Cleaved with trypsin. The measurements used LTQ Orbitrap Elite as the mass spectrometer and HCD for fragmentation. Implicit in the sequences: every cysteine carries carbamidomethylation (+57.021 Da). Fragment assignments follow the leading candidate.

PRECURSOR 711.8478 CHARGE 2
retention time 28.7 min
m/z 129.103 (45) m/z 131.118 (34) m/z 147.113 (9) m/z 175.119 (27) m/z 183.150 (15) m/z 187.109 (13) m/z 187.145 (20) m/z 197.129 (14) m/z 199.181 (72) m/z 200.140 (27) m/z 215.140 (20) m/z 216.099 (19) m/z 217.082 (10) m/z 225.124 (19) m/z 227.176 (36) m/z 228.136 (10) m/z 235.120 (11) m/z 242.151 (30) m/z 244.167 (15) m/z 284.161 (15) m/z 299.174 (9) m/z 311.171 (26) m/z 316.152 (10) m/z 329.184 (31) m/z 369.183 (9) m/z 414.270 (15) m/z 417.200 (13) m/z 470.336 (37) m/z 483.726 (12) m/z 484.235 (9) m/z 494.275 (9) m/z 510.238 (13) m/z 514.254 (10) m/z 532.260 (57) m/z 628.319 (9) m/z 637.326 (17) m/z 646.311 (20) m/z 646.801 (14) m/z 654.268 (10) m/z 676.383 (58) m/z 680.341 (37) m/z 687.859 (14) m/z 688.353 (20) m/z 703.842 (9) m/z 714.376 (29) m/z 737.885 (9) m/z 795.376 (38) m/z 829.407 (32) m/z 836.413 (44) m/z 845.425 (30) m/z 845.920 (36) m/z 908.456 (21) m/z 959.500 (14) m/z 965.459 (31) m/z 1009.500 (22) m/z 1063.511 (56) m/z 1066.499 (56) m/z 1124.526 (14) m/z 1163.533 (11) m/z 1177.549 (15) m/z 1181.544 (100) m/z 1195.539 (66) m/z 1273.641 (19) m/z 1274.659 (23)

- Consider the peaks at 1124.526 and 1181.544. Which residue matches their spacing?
  A residue mass of 57.021, that of glycine (G), matches the observed gap of 57.018.

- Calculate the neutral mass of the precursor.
  1421.681 Da. Working: subtract the proton mass 1.00728 from the m/z, then multiply by 2.

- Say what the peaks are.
  y1 (175.119) | b2-NH3 (225.124) | b2 (242.151) | b3 (299.174) | y4 (494.275) | b6 (628.319) | y12-H2O++ (646.311) | y12-NH3++ (646.801) | y6 (680.341) | y7 (795.376) | y8 (908.456) | y9 (1009.500) | y10 (1124.526) | y11-H2O (1163.533) | y11 (1181.544)

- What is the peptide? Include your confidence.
  LQGDTLDGETAFR, 99%

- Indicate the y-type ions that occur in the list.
  y1, y4, y6, y7, y8, y9, y10 and y11.